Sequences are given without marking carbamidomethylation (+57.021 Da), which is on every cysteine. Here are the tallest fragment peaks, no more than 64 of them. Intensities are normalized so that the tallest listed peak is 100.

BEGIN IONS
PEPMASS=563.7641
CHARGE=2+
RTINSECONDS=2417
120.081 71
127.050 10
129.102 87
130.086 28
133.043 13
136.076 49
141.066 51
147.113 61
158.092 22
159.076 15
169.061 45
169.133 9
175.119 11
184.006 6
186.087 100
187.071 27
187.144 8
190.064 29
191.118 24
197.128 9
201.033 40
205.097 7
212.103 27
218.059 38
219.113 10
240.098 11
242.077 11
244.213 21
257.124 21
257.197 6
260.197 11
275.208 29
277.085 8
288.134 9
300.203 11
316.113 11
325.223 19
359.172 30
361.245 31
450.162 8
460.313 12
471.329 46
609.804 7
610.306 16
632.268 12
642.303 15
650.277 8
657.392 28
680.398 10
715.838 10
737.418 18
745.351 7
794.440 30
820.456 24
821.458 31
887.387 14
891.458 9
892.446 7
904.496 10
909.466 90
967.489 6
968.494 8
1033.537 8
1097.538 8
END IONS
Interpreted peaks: 147.11 is y1; 260.20 is y2; 361.25 is y3; 460.31 is y4; 680.40 is y6; 737.42 is y7; 794.44 is y8; 909.47 is y9; 218.06 is b2; 129.10 is y1-H2O; 130.09 is y1-NH3; 891.46 is y9-H2O; 892.45 is y9-NH3; 190.06 is a2; 133.04 is C(cam) immonium; 136.08 is Y immonium
Call: GCN[Deamidated]GGGYVTIK
Assignment confidence: almost certain, 99%
Modifications: deamidation on N3; Monoisotopic mass: 1125.5125 Da; Error: +1.1 ppm; Matched intensity: 36%; From protein: Uncharacterized protein (EHI_178470, C4LUR3); Residues: 623-633; Neutral mass: 1125.514 Da; Order not shown by the fragments: G1-C2, G6-Y7

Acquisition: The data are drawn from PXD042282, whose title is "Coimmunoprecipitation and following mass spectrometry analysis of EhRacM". This one is from Entamoeba histolytica HM-1:IMSS. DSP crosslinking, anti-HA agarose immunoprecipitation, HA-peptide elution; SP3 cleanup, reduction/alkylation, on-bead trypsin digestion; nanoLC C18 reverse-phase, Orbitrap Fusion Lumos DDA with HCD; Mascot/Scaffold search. The sample: strain: HM-1:IMSS; material: trophozoites; genotype: empty vector (pEhEx-HA mock); treatment: DSP crosslinking; medium: BIS medium; extract: anti-HA co-immunoprecipitation eluate. enzyme=trypsin. Measurements were performed with Orbitrap Fusion Lumos as the instrument.